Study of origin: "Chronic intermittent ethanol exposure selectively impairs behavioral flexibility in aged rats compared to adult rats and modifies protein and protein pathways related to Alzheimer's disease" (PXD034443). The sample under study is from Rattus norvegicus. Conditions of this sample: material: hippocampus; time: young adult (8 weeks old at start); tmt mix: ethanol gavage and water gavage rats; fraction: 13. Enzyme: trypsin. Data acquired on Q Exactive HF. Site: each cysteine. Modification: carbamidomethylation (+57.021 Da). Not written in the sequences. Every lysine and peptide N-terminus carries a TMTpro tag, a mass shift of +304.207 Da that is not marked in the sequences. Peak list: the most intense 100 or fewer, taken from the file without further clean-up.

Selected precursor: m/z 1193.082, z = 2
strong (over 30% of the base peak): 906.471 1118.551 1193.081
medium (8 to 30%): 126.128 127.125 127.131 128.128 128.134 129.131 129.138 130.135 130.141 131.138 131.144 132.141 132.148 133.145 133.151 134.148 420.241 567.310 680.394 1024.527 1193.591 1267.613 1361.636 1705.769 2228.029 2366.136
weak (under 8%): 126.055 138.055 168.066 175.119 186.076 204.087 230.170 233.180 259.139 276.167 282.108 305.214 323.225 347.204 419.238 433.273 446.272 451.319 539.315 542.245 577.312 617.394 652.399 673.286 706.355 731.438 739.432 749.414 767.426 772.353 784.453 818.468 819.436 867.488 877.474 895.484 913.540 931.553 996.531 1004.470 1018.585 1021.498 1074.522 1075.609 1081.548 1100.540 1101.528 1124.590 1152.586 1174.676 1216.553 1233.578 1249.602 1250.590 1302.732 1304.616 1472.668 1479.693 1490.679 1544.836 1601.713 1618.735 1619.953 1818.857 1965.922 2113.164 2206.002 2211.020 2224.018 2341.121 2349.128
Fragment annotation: 175.119 is y1, 276.167 is y2, 347.204 is y3, 446.272 is y4, 577.312 is y5, 706.355 is y6, 819.436 is y7, 906.471 is y8, 1021.498 is y9, 1118.551 is y10, 1233.578 is y11, 1304.616 is y12, 1361.636 is y13, 1490.679 is y14, 1618.735 is y15, 1705.769 is y16, 1818.857 is y17, 1965.922 is y18, 420.241 is b1, 567.310 is b2, 680.394 is b3, 767.426 is b4, 895.484 is b5, 1024.527 is b6, 1081.548 is b7, 1152.586 is b8, 1267.613 is b9, 1479.693 is b11, 259.139 is y2-NH3, 1004.470 is y9-NH3, 1100.540 is y10-H2O, 1101.528 is y10-NH3, 1216.553 is y11-NH3, 1472.668 is y14-H2O, 1601.713 is y15-NH3, 749.414 is b4-H2O, 877.474 is b5-H2O, 1249.602 is b9-H2O, 1250.590 is b9-NH3, 539.315 is a2, 652.399 is a3, 739.432 is a4, 867.488 is a5, 996.531 is a6, 1124.590 is a8, 1193.081 is p²⁺, 542.245 is PDSIE internal, 673.286 is PDSIEM internal, 305.214 is tag ion, 126.128 is tag reporter, 127.125 is tag reporter, 127.131 is tag reporter, 128.128 is tag reporter, 128.134 is tag reporter, 129.131 is tag reporter, 129.138 is tag reporter, 130.135 is tag reporter, 130.141 is tag reporter, 131.138 is tag reporter, 131.144 is tag reporter, 132.141 is tag reporter, 132.148 is tag reporter, 133.145 is tag reporter, 133.151 is tag reporter, 134.148 is tag reporter, 1193.591 is p²⁺ iso1
Rank 1: DFLSQEGADPDSIEMVATR 99%
Modifications: only the fixed ones; Elemental formula: C95[13C]7H162N24[15N]2O37S; Theoretical neutral mass: 2384.1490 Da; Explained intensity: 90%; Bond coverage: 18 of 18; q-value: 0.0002; Protein: Laminin subunit beta-2 (Lamb2, P15800); Observed mass: 2384.149 Da